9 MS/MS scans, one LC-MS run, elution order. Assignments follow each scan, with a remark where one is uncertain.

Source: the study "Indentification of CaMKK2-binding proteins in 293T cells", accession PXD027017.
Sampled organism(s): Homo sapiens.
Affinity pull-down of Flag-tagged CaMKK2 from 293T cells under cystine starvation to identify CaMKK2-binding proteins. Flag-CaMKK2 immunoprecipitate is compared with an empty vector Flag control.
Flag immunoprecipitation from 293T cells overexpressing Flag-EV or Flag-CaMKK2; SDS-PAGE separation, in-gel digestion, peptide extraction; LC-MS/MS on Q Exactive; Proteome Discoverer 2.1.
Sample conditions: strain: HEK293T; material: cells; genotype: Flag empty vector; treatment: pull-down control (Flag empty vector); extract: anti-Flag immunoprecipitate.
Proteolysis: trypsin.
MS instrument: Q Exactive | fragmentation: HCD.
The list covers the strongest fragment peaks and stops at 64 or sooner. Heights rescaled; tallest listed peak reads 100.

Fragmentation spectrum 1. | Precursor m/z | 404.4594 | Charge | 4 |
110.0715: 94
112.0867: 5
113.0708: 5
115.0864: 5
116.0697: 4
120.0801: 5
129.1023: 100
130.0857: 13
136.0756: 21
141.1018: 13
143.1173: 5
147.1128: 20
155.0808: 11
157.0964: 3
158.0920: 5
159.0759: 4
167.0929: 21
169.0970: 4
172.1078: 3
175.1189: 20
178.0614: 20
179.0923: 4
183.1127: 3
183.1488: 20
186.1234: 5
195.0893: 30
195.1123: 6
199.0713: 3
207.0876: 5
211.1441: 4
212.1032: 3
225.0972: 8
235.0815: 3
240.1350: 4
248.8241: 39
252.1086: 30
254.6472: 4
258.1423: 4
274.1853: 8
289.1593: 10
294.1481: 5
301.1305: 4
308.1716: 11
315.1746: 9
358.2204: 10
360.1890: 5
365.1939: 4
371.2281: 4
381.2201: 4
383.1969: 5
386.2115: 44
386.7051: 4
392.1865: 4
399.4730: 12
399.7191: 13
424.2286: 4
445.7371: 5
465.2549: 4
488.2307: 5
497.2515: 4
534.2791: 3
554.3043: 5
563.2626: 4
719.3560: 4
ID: (cam)-GHIKEPLGTHGHM(ox)K
Estimated probability: 30%
Could also be: GH(cam)IKEPLGTHGHM(ox)K - 20%; GHIK(cam)EPLGTHGHM(ox)K - 15%; GHIKE(cam)PLGTHGHM(ox)K - 10%; other - 25%
Same sequence; the site is what is uncertain.
Fragment annotation (top candidate): 147.1128 [y1], 294.1481 [y2], 488.2307 [y4], 392.1865 [y7 2+], 497.2515 [y9 2+], 252.1086 [b2], 365.1939 [b3], 129.1023 [y1-H2O], 130.0857 [y1-NH3], 424.2286 [y4-CH4SO], 719.3560 [y7-CH4SO], 465.2549 [y9-CH4SO 2+], 371.2281 [internal-IKE], 110.0715 [imm H]

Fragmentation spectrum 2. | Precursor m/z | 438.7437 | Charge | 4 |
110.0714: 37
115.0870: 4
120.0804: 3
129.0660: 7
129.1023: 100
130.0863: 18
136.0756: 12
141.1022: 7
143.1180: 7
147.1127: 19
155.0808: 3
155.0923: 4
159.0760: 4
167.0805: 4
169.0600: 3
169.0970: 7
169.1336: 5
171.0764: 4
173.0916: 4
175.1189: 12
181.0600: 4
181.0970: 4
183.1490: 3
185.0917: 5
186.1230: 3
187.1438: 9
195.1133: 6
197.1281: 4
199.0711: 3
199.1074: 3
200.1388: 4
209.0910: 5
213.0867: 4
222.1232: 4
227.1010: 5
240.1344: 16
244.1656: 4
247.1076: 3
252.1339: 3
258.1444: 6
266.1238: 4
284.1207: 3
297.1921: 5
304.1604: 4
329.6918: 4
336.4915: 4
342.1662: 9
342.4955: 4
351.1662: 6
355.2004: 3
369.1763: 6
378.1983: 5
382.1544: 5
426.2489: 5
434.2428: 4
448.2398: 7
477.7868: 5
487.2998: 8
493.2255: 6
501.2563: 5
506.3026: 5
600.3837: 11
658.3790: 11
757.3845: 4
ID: EKEPEK(cam)PAKPLTAEK
Estimated probability: 15%
Could also be: EKEPE(cam)KPAKPLTAEK - 10%; EKEPEKPAK(cam)PLTAEK - 5%; other - 70%
Same sequence; the site is what is uncertain.
Fragment annotation (top candidate): 147.1127 [y1], 448.2398 [y4], 658.3790 [y6], 329.6918 [y6 2+], 477.7868 [y9 2+], 258.1444 [b2], 129.1023 [y1-H2O], 130.0863 [y1-NH3], 240.1344 [b2-H2O], 369.1763 [b3-H2O], 185.0917 [b3-H2O 2+], 434.2428 [precursor-H2O 4+], 297.1921 [internal-PAK], 355.2004 [internal-KEP]

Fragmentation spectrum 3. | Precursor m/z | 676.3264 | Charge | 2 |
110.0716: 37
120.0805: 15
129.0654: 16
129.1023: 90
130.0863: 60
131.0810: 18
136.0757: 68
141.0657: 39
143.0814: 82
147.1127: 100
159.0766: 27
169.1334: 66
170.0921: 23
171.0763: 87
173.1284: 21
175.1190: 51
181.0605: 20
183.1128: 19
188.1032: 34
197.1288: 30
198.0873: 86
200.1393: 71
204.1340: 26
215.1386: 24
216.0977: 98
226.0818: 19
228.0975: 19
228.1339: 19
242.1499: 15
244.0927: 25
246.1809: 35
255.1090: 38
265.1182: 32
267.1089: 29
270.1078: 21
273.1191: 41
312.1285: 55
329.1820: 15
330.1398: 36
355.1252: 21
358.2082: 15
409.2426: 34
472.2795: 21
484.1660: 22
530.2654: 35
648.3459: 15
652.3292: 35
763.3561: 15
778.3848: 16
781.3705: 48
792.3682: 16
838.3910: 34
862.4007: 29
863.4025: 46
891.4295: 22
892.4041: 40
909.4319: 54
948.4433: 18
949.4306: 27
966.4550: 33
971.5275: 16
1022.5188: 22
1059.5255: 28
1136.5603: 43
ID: (cam)-GTNIQENEYVK
Estimated probability: 70%
Could also be: other - 30%
Fragment annotation: 147.1127 [y1], 246.1809 [y2], 409.2426 [y3], 652.3292 [y5], 781.3705 [y6], 909.4319 [y7], 1022.5188 [y8], 1136.5603 [y9], 216.0977 [b2], 330.1398 [b3], 129.1023 [y1-H2O], 130.0863 [y1-NH3], 763.3561 [y6-H2O], 891.4295 [y7-H2O], 892.4041 [y7-NH3], 198.0873 [b2-H2O], 312.1285 [b3-H2O], 188.1032 [a2], 329.1820 [internal-TNI], 136.0757 [imm Y]

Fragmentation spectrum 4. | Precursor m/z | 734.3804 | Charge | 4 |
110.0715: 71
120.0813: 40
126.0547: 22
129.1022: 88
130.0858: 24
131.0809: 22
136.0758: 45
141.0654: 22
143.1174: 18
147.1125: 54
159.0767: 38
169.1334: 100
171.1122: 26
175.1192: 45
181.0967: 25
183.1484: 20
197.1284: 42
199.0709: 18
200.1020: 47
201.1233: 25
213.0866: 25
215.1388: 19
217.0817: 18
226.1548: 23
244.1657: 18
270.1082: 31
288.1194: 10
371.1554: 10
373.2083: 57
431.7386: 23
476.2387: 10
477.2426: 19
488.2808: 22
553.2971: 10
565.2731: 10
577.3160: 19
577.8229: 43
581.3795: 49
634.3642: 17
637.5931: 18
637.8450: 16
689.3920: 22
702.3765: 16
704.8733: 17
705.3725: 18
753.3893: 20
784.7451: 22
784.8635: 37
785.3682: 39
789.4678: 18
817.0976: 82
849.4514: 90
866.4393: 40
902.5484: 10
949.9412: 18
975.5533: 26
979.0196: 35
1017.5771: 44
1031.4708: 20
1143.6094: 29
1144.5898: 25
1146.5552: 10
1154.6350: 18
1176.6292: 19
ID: ASETPPPVAQPKPEAPH(cam)PGLETTLQER
Estimated probability: 35%
Could also be: other - 65%
Fragment annotation: 175.1192 [y1], 1143.6094 [y10], 753.3893 [y13 2+], 866.4393 [y15 2+], 979.0196 [y17 2+], 1176.6292 [y21 2+], 784.7451 [y21 3+], 817.0976 [y22 3+], 849.4514 [y23 3+], 159.0767 [b2], 288.1194 [b3], 141.0654 [b2-H2O], 270.1082 [b3-H2O], 371.1554 [b4-H2O], 131.0809 [a2], 110.0715 [imm H]

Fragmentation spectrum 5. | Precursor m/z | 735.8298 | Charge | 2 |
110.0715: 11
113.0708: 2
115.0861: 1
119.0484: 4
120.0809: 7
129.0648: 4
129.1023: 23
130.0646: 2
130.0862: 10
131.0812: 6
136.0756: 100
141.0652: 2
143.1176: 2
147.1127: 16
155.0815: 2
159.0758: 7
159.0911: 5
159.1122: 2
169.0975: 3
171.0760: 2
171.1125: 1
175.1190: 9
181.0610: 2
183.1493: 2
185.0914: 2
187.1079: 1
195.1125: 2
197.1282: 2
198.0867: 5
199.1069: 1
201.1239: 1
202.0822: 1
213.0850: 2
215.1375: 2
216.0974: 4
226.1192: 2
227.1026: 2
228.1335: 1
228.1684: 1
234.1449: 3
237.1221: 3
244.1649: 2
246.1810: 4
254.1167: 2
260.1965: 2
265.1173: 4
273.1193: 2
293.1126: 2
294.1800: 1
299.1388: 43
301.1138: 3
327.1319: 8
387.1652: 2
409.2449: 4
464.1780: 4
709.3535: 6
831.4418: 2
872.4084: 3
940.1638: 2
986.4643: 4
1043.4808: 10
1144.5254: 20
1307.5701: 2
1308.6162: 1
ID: YYTGNYD(cam)QYVK
Estimated probability: 75%
Could also be: other - 25%
Fragment annotation: 147.1127 [y1], 246.1810 [y2], 409.2449 [y3], 709.3535 [y5], 872.4084 [y6], 986.4643 [y7], 1043.4808 [y8], 1144.5254 [y9], 1307.5701 [y10], 327.1319 [b2], 129.1023 [y1-H2O], 130.0862 [y1-NH3], 228.1684 [y2-H2O], 299.1388 [a2], 131.0812 [internal-TG-CO], 141.0652 [internal-TG-H2O], 159.0758 [internal-TG], 237.1221 [internal-YT-CO], 265.1173 [internal-YT], 273.1193 [internal-TGN], 301.1138 [internal-D(cam)Q], 464.1780 [internal-YD(cam)Q], 136.0756 [imm Y]

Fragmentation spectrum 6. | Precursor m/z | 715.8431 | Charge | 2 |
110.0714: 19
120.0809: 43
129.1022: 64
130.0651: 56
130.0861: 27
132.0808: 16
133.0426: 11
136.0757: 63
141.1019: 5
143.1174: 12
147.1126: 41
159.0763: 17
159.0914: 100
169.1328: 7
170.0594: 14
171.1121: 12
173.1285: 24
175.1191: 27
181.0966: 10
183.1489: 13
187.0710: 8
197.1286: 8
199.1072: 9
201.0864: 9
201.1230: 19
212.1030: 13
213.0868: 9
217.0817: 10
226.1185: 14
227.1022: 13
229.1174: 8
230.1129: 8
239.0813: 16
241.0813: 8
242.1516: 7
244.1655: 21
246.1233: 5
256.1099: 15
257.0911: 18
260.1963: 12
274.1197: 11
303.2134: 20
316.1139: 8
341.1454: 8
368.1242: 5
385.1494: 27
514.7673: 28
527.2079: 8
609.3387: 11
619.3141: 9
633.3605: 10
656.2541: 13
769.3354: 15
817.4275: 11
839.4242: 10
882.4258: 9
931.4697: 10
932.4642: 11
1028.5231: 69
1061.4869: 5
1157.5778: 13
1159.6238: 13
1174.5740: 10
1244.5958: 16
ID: WSEPNEEE(cam)LIK
Estimated probability: 25%
Could also be: WSEPNEE(cam)ELIK - 25%; WSEPNE(cam)EELIK - 25%; other - 25%
Same sequence; the site is what is uncertain.
Fragment annotation (top candidate): 147.1126 [y1], 260.1963 [y2], 817.4275 [y6], 931.4697 [y7], 1028.5231 [y8], 514.7673 [y8 2+], 1244.5958 [y10], 274.1197 [b2], 129.1022 [y1-H2O], 130.0861 [y1-NH3], 256.1099 [b2-H2O], 385.1494 [b3-H2O], 246.1233 [a2], 341.1454 [internal-EPN], 656.2541 [internal-PNEEE(cam)], 769.3354 [internal-PNEEE(cam)L], 159.0914 [imm W]

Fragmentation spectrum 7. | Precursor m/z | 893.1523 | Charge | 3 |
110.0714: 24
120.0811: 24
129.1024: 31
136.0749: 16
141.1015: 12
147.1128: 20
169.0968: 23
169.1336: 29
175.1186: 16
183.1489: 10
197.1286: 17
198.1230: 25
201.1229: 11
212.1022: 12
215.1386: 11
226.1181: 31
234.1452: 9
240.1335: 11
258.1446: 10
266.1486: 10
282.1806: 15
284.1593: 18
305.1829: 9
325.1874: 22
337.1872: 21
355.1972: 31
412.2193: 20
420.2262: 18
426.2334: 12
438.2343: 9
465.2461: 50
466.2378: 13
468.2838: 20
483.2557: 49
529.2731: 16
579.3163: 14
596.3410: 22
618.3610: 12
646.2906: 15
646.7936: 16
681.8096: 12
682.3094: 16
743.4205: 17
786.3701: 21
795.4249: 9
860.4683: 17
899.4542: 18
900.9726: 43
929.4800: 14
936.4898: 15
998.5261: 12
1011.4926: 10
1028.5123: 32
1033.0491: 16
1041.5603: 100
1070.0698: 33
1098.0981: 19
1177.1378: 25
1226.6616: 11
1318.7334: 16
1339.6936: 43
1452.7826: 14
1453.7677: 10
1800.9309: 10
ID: (cam)-APVSALPLAPNHLGGGAVVLGAESHASK
Estimated probability: 70%
Could also be: other - 30%
Fragment annotation: 147.1128 [y1], 234.1452 [y2], 305.1829 [y3], 529.2731 [y5], 786.3701 [y8], 899.4542 [y9], 998.5261 [y10], 1339.6936 [y15], 795.4249 [y17 2+], 1800.9309 [y19], 900.9726 [y19 2+], 936.4898 [y20 2+], 1041.5603 [y22 2+], 1098.0981 [y23 2+], 1177.1378 [y25 2+], 1226.6616 [y26 2+], 226.1181 [b2], 325.1874 [b3], 412.2193 [b4], 483.2557 [b5], 596.3410 [b6], 1452.7826 [b15], 129.1024 [y1-H2O], 1033.0491 [y22-NH3 2+], 465.2461 [b5-H2O], 198.1230 [a2], 141.1015 [internal-AP-CO], 169.0968 [internal-AP], 169.1336 [internal-PV-CO], 197.1286 [internal-PV], 212.1022 [internal-PN], 240.1335 [internal-VSA-H2O], 258.1446 [internal-VSA], 266.1486 [internal-PVS-H2O], 282.1806 [internal-ALP], 284.1593 [internal-PVS], 355.1972 [internal-PVSA], 468.2838 [internal-PVSAL], 110.0714 [imm H]

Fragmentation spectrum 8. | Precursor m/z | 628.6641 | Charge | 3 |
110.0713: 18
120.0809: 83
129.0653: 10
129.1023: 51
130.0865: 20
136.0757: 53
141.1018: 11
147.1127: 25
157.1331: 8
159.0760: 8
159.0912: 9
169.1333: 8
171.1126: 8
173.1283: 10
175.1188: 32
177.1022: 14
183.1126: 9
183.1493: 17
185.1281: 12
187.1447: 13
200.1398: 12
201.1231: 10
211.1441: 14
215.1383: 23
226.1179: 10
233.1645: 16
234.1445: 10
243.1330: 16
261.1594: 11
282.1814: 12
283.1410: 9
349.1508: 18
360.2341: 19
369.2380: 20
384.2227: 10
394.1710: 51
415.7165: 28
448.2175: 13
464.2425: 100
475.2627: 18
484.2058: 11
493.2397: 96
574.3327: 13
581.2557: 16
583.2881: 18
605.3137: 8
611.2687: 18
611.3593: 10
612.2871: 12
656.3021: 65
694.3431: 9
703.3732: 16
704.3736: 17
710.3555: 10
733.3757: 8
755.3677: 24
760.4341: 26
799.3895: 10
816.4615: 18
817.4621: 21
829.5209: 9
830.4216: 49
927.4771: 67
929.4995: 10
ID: KMAERPTAAPRSMTHAK at M+1
Estimated probability: 35%
Could also be: other - 65%
Fragment annotation: 147.1127 [y1], 830.4216 [y7], 415.7165 [y7 2+], 927.4771 [y8], 464.2425 [y8 2+], 129.1023 [y1-H2O], 130.0865 [y1-NH3], 200.1398 [y2-H2O], 201.1231 [y2-NH3], 703.3732 [y13-H2O 2+], 110.0713 [imm H]

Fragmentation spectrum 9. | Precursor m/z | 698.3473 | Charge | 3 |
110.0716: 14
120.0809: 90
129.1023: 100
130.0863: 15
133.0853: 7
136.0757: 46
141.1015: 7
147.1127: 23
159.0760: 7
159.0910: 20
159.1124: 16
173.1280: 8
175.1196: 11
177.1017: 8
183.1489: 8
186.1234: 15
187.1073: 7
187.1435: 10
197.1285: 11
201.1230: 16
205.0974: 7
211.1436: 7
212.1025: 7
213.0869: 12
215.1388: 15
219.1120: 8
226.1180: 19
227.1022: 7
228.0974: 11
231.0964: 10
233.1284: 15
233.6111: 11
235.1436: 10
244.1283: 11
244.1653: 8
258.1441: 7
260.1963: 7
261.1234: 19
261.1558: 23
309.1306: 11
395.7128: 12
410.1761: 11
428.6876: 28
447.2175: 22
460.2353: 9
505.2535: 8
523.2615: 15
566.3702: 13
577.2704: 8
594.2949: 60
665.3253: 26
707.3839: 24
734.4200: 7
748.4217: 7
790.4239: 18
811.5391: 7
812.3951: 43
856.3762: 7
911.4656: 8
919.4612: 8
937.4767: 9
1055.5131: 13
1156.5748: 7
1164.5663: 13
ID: (cam)-NHTLALTETGSVFAFGENK
Estimated probability: 40%
Could also be: NH(cam)TLALTETGSVFAFGENK - 30%; other - 30%
Same sequence; the site is what is uncertain.
Fragment annotation (top candidate): 147.1127 [y1], 261.1558 [y2], 447.2175 [y4], 665.3253 [y6], 812.3951 [y7], 911.4656 [y8], 1055.5131 [y10], 1156.5748 [y11], 309.1306 [b2], 410.1761 [b3], 523.2615 [b4], 594.2949 [b5], 707.3839 [b6], 937.4767 [b8], 129.1023 [y1-H2O], 130.0863 [y1-NH3], 244.1283 [y2-NH3], 505.2535 [b4-H2O], 577.2704 [b5-NH3], 790.4239 [b7-H2O], 395.7128 [b7-H2O 2+], 919.4612 [b8-H2O], 460.2353 [b8-H2O 2+], 1164.5663 [b11-H2O], 159.0760 [internal-TG], 159.1124 [internal-SV-CO], 177.1017 [internal-FG-CO], 187.1073 [internal-SV], 187.1435 [internal-TL-CO], 197.1285 [internal-TL-H2O], 205.0974 [internal-FG], 213.0869 [internal-TE-H2O], 215.1388 [internal-TL], 219.1120 [internal-FA], 231.0964 [internal-TE], 110.0716 [imm H], 120.0809 [imm F]